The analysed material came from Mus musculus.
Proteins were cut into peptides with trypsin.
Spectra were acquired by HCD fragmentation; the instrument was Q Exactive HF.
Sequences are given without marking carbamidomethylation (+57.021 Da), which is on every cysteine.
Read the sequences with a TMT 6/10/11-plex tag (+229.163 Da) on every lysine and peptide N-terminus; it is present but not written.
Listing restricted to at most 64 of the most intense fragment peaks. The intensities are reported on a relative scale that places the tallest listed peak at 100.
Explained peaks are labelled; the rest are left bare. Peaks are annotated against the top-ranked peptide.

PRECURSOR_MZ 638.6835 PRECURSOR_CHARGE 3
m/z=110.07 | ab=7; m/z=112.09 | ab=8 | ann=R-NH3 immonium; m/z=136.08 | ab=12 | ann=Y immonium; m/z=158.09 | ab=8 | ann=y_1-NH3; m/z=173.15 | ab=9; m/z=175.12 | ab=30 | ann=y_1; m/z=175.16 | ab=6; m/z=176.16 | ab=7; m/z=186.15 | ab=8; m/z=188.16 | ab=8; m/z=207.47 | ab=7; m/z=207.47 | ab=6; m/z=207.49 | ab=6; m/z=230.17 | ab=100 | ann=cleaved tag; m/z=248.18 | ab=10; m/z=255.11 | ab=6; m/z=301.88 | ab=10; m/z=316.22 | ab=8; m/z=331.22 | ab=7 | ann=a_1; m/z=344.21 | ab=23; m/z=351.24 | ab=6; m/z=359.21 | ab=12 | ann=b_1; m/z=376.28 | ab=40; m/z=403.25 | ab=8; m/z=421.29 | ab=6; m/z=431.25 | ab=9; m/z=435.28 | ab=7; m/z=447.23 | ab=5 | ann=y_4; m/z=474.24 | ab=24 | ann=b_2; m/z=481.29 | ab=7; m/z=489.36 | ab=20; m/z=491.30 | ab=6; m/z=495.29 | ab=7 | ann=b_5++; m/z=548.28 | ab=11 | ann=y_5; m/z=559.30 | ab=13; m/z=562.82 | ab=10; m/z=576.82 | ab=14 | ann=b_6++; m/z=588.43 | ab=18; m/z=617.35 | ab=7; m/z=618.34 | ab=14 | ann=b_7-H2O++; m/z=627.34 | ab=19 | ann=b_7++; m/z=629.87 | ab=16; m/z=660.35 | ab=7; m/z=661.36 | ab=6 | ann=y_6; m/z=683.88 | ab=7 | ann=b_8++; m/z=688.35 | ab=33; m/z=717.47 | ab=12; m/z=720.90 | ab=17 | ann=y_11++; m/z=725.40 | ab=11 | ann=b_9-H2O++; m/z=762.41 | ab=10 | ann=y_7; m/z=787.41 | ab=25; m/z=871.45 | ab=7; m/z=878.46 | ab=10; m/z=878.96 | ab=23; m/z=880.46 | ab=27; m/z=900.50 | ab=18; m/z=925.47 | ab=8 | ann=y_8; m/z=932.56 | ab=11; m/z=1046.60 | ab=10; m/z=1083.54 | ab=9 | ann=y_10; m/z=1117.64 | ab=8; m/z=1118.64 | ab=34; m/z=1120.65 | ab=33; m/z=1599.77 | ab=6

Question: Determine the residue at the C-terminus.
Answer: R = arginine.

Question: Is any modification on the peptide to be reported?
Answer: No modification to report.

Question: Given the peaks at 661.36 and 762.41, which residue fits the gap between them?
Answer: Difference 101.05, in line with threonine (T) (residue mass 101.05).

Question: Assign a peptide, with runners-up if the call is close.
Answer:
* EDKGTYTITASNR (confidence 99%)